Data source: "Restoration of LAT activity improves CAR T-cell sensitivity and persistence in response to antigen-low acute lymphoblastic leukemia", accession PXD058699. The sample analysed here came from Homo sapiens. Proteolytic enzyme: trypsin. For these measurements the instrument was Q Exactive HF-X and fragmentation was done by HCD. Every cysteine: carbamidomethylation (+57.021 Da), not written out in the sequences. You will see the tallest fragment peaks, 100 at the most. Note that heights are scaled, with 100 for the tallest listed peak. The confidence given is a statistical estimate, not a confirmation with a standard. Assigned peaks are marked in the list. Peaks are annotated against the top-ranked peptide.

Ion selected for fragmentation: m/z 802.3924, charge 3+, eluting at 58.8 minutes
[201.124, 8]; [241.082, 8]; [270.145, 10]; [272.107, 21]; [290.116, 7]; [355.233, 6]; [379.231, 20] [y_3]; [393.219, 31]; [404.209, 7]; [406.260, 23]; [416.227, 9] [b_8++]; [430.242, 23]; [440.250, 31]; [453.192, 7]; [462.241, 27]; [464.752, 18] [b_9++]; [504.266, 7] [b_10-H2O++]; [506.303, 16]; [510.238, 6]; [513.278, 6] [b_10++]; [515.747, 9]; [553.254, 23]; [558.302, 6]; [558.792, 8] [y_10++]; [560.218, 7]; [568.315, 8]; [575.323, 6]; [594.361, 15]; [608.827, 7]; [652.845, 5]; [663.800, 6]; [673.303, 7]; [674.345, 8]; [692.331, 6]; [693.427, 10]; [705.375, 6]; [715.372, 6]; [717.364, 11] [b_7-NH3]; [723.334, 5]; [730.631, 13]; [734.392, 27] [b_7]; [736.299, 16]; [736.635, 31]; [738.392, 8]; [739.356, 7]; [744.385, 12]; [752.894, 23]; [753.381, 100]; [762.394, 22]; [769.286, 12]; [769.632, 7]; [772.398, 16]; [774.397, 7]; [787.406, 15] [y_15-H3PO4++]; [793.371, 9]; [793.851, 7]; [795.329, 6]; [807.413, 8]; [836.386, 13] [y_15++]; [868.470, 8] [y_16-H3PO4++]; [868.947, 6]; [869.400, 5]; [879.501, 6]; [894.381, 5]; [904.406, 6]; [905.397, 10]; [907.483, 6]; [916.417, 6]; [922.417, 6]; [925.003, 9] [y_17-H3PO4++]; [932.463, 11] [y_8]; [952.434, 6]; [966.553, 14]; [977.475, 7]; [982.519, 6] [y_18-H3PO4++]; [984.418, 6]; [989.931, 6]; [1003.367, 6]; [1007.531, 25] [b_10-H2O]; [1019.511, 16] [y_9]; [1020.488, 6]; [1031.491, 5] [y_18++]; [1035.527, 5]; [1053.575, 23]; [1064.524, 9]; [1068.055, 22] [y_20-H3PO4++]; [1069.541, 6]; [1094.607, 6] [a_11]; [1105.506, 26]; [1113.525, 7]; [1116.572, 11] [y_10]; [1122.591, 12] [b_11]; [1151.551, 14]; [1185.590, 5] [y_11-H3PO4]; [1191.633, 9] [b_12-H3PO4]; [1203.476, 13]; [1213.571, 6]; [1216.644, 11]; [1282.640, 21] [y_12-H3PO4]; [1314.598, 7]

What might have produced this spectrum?
ATGNDLR(+6)PPPPS(ph)PSSDLTHPMK(+4) (0.99)

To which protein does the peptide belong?
Ubiquitin carboxyl-terminal hydrolase 36 (USP36, Q9P275), residues 702 to 723.